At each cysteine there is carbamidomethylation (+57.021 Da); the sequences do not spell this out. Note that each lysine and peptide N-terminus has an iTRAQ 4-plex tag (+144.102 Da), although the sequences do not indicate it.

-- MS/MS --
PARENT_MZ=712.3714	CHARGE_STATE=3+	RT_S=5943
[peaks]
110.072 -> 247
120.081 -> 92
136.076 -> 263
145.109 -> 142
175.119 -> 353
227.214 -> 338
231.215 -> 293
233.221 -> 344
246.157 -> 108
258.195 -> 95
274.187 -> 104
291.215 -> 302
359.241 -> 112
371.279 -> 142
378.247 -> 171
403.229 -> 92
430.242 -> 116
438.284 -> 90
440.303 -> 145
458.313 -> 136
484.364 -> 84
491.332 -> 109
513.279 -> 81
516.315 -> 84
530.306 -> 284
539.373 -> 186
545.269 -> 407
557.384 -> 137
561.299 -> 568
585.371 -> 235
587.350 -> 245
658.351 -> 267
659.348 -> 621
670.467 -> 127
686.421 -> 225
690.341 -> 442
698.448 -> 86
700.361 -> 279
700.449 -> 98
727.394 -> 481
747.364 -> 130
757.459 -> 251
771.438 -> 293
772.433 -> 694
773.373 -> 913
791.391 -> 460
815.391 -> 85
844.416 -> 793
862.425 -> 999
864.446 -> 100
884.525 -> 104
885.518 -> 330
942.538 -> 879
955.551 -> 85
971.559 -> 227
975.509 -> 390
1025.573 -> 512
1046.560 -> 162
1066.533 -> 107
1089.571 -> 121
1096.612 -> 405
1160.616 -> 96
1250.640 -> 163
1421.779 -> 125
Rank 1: TISDETALAM(+15.99)GLIENLQR
Assignment confidence: fairly confident, 90%
Also possible: none in contention
Formula: C87[13C]3H155N24[15N]O32S; Calculated monoisotopic mass: 2134.1062 Da; Error: -6.5 ppm; Bonds covered: 14 of 17; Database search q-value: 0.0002; Protein: Chromosome partitioning protein ParB (NGO_2141, Q5F4Z9); Position in protein: 104-121; Organism: Neisseria gonorrhoeae; Order not shown by the fragments: S3-D4, N15-Q17
Marked peaks:
- 862.43: b7
- 773.37: b6-H2O
- 942.54: y8
- 844.42: b7-H2O
- 772.43: y6
- 659.35: y5
- 561.30: b4
- 1025.57: y9-CH4SO
- 791.39: b6
- 690.34: b5
- 1096.61: y10-CH4SO
- 975.51: b8
- 175.12: y1
- 885.52: y7
- 530.31: y4
- 1046.56: b9
- 145.11: tag ion
- 1089.57: y9
- 359.24: b2
- 246.16: b1
- 1160.62: y10
- 513.28: y4-NH3
Likely also present: GLDDLLLALDSHPNIEVR (3+, m/z 712.06): y2 274.19, y3 403.23, b3 430.24, y4 516.32, b4 545.27, b5 658.35, b6 771.44, b7 884.53, y9 1066.53

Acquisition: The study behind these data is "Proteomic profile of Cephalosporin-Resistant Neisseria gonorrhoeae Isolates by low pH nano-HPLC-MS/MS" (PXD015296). Sample: Neisseria gonorrhoeae. Sample conditions: material: cells; medium: GC agar; time: 20 h growth; extract: whole-cell lysate, tryptic peptides; itraq channels: reference strain ATCC 49226 (114) and three cephalosporin-resistant clinical isolates (115, 116, 117). Proteins were proteolysed with trypsin. The experiment used Q Exactive as its mass spectrometer.